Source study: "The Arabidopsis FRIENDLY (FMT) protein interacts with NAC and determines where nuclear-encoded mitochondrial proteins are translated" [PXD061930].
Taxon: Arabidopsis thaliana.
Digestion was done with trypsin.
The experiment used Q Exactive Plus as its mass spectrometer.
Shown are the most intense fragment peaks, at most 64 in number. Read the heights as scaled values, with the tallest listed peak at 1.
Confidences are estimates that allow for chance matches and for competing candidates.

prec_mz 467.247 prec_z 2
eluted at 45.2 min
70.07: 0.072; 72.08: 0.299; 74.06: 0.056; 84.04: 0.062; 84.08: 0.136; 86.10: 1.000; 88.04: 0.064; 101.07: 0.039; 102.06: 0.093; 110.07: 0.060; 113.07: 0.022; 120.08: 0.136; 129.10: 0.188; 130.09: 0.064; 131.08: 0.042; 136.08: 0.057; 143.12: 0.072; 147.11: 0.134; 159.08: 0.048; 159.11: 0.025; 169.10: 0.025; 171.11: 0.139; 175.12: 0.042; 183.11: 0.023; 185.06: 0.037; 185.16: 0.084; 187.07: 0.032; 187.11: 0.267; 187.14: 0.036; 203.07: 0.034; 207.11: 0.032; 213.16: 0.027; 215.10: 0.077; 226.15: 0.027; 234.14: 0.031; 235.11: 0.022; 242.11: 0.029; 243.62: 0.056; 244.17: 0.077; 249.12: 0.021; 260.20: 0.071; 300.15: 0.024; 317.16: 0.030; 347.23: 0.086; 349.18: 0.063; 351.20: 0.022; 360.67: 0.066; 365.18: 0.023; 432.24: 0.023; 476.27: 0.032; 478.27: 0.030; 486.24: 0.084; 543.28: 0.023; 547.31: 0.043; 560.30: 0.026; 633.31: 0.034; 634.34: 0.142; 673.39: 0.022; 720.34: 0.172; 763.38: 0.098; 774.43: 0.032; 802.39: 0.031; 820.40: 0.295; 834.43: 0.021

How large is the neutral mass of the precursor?
932.479 Da = 2 × (m/z − 1.00728).

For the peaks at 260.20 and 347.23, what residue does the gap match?
A residue mass of 87.03, that of serine (S), matches the observed gap of 87.03.

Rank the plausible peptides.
{"LGESAESLK": 0.99}

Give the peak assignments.
84.04 immonium E-H2O
84.08 immonium K-NH3
86.10 immonium L/I
102.06 immonium E
129.10 y1-H2O
130.09 y1-NH3
131.08 int. SA-CO
143.12 a2
147.11 y1
159.08 int. SA
171.11 b2
187.07 int. GE
260.20 y2
300.15 b3
347.23 y3
476.27 y4
547.31 y5
634.34 y6
763.38 y7
802.39 y8-H2O
820.40 y8

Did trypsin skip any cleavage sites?
Zero.

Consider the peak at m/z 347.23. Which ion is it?
The peak at m/z 347.23 is assigned to y3, which represents the last 3 residues (SLK), charge 1+.

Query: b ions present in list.
b2 and b3.